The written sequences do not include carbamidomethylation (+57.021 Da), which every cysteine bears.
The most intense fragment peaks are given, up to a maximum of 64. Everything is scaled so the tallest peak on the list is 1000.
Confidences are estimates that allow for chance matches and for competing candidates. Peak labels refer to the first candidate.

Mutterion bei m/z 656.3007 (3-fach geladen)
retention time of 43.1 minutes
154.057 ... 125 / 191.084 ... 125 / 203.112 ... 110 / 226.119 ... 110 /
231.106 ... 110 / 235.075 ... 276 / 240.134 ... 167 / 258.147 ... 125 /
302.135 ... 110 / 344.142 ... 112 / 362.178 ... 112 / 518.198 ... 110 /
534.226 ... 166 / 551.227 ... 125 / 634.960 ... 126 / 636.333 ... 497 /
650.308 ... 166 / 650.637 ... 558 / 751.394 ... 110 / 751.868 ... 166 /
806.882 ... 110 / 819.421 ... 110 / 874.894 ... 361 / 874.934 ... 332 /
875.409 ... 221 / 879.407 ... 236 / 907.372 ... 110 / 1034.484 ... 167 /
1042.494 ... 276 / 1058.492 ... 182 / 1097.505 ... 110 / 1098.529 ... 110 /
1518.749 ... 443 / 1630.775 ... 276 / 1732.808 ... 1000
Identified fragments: y5 at 636.333; y7 +QD at 879.407; y8 +Y at 1042.494; y12(2+) at 751.868; y14 +TE at 1732.808; b2 +SM(+15.99) at 235.075; y2-NH3 at 258.147; b5-H2O at 518.198; precursor-H2O(3+) at 650.308; precursor-NH3(3+) at 650.637; int. TEA at 302.135
Proposed sequence: SM(+15.99)TEAFNKYQDPTYQK (confidence 90%)
Mods: oxidation on M2
Formula: C86H127N21O30S
Mass error: +1.2 ppm
Intensity explained: 47%
Cleavages seen: 5 of 15
Protein: Tetraspanin (D915_010559, A0A4E0QTR4)
Residues: 94-109
Neutral mass: 1965.880 Da

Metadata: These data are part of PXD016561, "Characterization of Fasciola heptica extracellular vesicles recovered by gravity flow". The analysed material came from Fasciola hepatica. The sample: material: extracellular vesicles from excretory-secretory products; time: adult stage, 5 h culture; extract: gravity flow dialysis isolation. Proteins were subjected to digestion with trypsin.